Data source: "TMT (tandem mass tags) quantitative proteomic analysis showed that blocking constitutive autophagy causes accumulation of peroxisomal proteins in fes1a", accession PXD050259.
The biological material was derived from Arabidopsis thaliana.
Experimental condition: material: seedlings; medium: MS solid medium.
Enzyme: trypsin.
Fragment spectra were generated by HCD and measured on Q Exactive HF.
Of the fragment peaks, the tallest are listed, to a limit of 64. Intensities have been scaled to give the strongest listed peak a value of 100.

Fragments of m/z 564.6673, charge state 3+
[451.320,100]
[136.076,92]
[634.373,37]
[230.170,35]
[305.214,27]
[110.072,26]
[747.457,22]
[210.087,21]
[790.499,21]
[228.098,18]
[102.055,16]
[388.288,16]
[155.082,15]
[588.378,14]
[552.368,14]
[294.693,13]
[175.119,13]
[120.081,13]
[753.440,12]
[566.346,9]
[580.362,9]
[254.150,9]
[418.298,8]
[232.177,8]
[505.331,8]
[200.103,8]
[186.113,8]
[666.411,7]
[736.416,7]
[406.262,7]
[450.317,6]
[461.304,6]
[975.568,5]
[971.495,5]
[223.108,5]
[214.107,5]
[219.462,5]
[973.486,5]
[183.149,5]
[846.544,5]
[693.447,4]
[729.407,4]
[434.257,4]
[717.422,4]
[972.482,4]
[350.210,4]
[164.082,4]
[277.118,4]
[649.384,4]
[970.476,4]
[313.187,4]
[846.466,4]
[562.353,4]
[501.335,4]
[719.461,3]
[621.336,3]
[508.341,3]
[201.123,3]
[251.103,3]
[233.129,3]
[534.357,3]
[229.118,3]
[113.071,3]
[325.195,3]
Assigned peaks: {"y1 +K(+304.21)": 451.320, "y2 +H": 588.378, "y2 2+": 294.693, "y3 +E": 717.422, "y4 +E": 846.466, "b1 +(+304.21)-T": 406.262, "b2 +V": 505.331, "b3 +E": 634.373, "b4 +L": 747.457, "b6 +VE": 975.568, "b8 2+ +EH": 621.336, "y3-H2O 2+": 350.210, "a4": 719.461, "immonium E": 102.055, "immonium H": 110.072, "tag ion": 305.214}
Match: (+304.21)-TVELVEEHK(+304.21) [0.99]
Modifications: a TMTpro tag on the N-terminus and a TMTpro tag on K9 | Molecular formula: C63[13C]14H128N14[15N]4O23 | Calculated monoisotopic mass: 1690.9751 Da | Precursor error: +2.9 ppm | Neutral mass: 1690.980 Da | Residues the ladder does not order: none